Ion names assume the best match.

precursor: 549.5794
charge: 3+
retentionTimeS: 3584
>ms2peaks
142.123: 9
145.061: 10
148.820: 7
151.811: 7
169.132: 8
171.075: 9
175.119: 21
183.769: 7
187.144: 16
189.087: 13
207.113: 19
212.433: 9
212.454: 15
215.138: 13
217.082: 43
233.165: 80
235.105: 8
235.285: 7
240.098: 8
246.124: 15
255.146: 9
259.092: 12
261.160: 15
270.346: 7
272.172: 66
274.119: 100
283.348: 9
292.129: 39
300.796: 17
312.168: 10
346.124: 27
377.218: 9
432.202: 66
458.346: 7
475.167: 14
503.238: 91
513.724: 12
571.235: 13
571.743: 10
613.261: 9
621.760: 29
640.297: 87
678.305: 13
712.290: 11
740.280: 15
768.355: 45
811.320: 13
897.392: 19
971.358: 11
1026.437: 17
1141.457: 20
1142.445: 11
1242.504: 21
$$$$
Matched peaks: b2 145.061, y1 175.119, internal-IT-CO 187.144, internal-TD-CO 189.087, internal-SF-CO 207.113, internal-IT 215.138, internal-TD 217.082, internal-FI-CO 233.165, internal-SF 235.105, y2-NH3 255.146, internal-EE 259.092, internal-FI 261.160, y2 272.172, b3-H2O 274.119, b3 292.129, internal-TDE 346.124, y3 432.202, internal-TDEE 475.167, y4 503.238, y8²⁺ 513.724, y9²⁺ 571.235, y10²⁺ 621.760, y5 640.297, y11²⁺ 678.305, y6 768.355, y7 897.392, y8 1026.437, y9 1141.457, y10 1242.504
Putative peptide: GSFITDEEQHAC(+57.02)PR (99%)
Formula: C68H103N21O25S
Matched intensity: 80%
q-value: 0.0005
Taxon: Rattus norvegicus
Observed mass: 1645.716 Da
Order not fixed by the main ion series: G1-S2

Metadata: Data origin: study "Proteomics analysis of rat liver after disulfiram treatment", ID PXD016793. The material is from Rattus norvegicus. The sample: strain: Sprague-Dawley; material: liver; treatment: disulfiram; dose: 100 mg/kg body weight; medium: standard diet; time: 12 weeks. Enzyme: trypsin. Spectra were recorded on Q Exactive using HCD fragmentation.